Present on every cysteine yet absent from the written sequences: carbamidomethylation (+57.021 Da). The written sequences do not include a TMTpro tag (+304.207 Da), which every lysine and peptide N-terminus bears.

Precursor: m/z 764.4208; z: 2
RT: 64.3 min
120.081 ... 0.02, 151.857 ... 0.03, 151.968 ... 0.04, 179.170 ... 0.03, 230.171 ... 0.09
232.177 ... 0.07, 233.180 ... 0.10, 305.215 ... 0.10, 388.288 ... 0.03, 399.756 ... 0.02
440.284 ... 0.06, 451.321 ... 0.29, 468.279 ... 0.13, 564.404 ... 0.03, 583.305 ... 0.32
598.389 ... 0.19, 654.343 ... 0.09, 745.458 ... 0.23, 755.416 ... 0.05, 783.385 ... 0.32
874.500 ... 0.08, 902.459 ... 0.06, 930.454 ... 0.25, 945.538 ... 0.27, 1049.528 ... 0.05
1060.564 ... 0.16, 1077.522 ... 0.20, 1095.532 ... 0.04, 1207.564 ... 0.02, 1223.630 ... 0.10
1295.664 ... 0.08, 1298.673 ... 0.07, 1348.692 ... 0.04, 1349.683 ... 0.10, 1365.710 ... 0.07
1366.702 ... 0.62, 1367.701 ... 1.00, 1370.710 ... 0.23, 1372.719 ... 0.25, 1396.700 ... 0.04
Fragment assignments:
mz,ion
120.081,imm F
305.215,cleaved tag
440.284,a_1
451.321,y_1
468.279,b_1
583.305,b_2
598.389,y_2
654.343,b_3
745.458,y_3
755.416,parent-18^2+
783.385,b_4
874.500,y_4
902.459,a_5
930.454,b_5
945.538,y_5
1049.528,a_6
1060.564,y_6
1077.522,b_6
Putative peptide: YDAEFFK, confident, 99%
Mods: only the fixed ones
Bonds covered: 6 of 6
Protein: Neuroblastoma amplified sequence (Nbas, E9Q411)
Taxon: Mus musculus
Observed mass: 1526.827 Da
Order not shown by the fragments: none

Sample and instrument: The specimen is from Mus musculus. The enzyme used for digestion was trypsin. The fragmentation method was HCD.